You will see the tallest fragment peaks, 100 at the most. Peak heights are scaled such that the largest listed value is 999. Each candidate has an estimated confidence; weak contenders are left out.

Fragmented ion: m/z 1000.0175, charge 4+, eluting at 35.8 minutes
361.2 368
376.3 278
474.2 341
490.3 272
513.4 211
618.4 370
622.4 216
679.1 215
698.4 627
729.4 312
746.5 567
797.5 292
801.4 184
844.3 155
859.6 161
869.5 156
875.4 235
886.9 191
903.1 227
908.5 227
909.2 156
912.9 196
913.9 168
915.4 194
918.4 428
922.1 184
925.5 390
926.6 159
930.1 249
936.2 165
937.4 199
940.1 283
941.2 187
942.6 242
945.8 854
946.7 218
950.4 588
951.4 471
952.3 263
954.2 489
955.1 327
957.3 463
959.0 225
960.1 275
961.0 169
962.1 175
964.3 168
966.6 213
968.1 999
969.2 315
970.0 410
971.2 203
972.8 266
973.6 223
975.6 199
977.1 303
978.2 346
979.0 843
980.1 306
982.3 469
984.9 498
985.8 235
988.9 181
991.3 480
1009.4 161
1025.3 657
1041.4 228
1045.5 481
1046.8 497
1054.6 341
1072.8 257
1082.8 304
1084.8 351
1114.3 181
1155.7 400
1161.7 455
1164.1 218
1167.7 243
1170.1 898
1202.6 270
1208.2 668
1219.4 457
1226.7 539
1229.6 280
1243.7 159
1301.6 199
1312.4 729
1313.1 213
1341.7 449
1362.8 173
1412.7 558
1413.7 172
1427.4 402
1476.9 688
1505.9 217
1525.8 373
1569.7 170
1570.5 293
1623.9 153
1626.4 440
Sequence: (tmt)-EAELENSGLALYDGK(tmt)DGTDGETEVGEIQQNK(tmt)
How sure: 99%
Mods: a TMT 6/10/11-plex tag on the N-terminus, a TMT 6/10/11-plex tag on K15 and a TMT 6/10/11-plex tag on K31 | Monoisotopic mass: 3996.0056 Da | Precursor mass error: +8.8 ppm | Explained intensity: 22% | Backbone bonds with an ion: 17 of 30 | Protein: Zinc finger CCHC domain-containing protein 8 (ZCCHC8, Q6NZY4) | Residues: 325-355 | Taxon: Homo sapiens | Order taken from the database: E1-E5, S7-L9, L11-K15, G17-T18, G20-E21, G25-E26
Annotated peaks:
- 376.3: y1
- 490.3: y2
- 618.4: y3
- 746.5: y4
- 859.6: y5
- 1045.5: y7
- 942.6: y22+++
- 801.4: b5
- 915.4: b6
- 1243.7: b10
- 1025.3: b15++
- 1082.8: b16++
- 1161.7: b18++
- 1219.4: b19++
- 1312.4: b21++
- 1362.8: b22++
- 1427.4: b23++
- 1476.9: b24++
- 1569.7: b26++
- 1626.4: b27++

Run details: Biological source: Homo sapiens. Protease used: trypsin. Fragmentation by CID; spectra measured on Orbitrap Fusion Lumos. Fragment masses are of low resolution, good to about 0.5 m/z.